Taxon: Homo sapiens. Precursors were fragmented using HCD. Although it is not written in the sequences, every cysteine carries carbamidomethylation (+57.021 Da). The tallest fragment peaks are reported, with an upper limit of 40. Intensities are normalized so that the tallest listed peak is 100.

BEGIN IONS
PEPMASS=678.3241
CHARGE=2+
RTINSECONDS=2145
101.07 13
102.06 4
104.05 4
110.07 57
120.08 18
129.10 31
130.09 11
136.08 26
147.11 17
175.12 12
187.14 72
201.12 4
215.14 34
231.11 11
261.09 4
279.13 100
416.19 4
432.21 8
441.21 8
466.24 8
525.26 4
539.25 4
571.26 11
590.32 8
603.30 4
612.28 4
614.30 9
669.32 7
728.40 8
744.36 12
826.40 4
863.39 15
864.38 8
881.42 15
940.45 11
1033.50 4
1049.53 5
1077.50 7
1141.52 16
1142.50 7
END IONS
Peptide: TIMEHTLNHPY
Chance of being right: 0.99
Other candidates: none
Modifications: none
Monoisotopic mass: 1354.6340 Da
Matched intensity: 70%
Residues whose order the peaks leave open: T1-I2, M3-E4, T6-L7, P10-Y11
Annotation:
y2: 279.13
y3: 416.19
y6: 744.36
y7: 881.42
y7^2: 441.21
y9: 1141.52
y9^2: 571.26
b2: 215.14
b5: 612.28
b7: 826.40
b8: 940.45
b9: 1077.50
b9^2: 539.25
y7-NH3: 864.38
y7-H2O^2: 432.21
a2: 187.14
prec-H2O^2: 669.32
internal ME: 261.09
internal HTLN: 466.24
imm(E): 102.06
imm(M): 104.05
imm(H): 110.07
imm(Y): 136.08